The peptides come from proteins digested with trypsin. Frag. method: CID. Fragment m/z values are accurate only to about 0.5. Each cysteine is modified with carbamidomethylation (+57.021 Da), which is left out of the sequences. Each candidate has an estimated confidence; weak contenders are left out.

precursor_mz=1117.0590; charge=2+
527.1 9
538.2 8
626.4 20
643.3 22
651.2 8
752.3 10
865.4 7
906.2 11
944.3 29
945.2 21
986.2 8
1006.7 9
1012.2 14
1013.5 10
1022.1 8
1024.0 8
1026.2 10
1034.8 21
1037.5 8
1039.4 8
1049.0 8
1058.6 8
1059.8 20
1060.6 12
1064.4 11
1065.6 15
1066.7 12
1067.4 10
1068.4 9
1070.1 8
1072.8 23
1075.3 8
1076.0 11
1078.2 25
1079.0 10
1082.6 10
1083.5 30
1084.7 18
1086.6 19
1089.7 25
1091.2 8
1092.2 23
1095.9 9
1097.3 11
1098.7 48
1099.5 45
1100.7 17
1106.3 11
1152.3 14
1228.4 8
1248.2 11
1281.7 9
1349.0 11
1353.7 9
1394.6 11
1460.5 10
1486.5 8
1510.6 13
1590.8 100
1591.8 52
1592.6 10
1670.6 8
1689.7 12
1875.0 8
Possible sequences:
1) NPFGQVPVLEDGDLTIFESR [0.50]
2) NPFGQVPVLEDGDLTLFESR [0.50]
I/L variants: identical fragment masses.
Precursor neutral mass: 2232.103 Da
Identified fragments, taking the likeliest candidate:
538.2 y4
651.2 y5 +I
752.3 y6 +T
865.4 y7 +L
1037.5 y9 +GD
1152.3 y10 +D
1281.7 y11 +E
1394.6 y12 +L
1590.8 y14 +PV
1689.7 y15 +V
1875.0 y17 +GQ
643.3 b6
527.1 b5-NH3
1064.4 b10-NH3
1591.8 y14 iso1